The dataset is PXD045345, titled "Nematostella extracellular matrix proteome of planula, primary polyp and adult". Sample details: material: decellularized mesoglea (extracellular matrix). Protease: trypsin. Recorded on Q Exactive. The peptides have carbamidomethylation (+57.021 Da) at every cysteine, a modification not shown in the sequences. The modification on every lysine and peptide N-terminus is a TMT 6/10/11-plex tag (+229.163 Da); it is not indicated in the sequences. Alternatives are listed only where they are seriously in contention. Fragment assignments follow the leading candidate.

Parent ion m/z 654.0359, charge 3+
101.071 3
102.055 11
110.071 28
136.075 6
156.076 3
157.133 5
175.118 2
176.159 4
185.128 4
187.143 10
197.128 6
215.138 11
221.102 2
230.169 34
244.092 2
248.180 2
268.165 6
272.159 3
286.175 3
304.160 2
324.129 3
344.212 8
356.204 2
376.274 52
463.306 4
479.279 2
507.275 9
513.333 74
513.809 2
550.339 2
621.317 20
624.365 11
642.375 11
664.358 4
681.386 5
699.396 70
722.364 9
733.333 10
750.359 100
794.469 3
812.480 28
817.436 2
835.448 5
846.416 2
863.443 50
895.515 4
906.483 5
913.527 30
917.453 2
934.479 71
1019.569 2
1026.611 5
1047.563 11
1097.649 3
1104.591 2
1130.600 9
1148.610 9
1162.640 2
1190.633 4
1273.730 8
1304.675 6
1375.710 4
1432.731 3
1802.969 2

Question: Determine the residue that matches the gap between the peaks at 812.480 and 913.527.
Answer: The observed gap, 101.047, agrees with the residue mass of threonine (T), 101.048.

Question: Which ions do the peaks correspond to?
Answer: 750.359 [b4+], 513.333 [y2+], 934.479 [b6+], 699.396 [y4+], 376.274 [y1+], 863.443 [b5+], 230.169 [tag ion], 913.527 [y6+], 812.480 [y5+], 110.071 [imm. H], 621.317 [b3+], 1047.563 [b7+], 624.365 [y3-H2O+], 215.138 [internal IT], 642.375 [y3+], 102.055 [imm. E], 187.143 [internal IT-CO], 733.333 [b4-NH3+], 1148.610 [b8+], 1130.600 [b8-H2O+], 722.364 [a4+], 507.275 [b2+], 344.212 [b1+], 268.165 [internal AIT-H2O], 136.075 [imm. Y], 197.128 [internal IT-H2O], 835.448 [a5+], 681.386 [y4-H2O+], 1026.611 [y7+], 157.133 [internal LA-CO], 906.483 [a6+], 895.515 [y6-H2O+], 185.128 [internal LA], 1097.649 [y8+], 286.175 [internal AIT], 272.159 [internal TLG], 324.129 [internal GEH], 794.469 [y5-H2O+], 846.416 [b5-NH3+], 917.453 [b6-NH3+], 244.092 [internal NE], 513.809 [y7++], 1019.569 [a7+], 479.279 [a2+]

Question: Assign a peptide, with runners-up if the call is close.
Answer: NYNELAITLGEHK, almost certain

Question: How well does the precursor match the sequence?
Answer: Theory gives m/z 654.0350; the error is then +1.4 ppm.

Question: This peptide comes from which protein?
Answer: Transmembrane protease serine 5 (NEMVEDRAFT_v1g108942, A7S8P7), residues 51 to 63.

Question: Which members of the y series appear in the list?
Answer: y1, y2, y3, y4, y5, y6, y7 and y8.

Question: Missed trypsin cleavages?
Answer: Zero missed sites.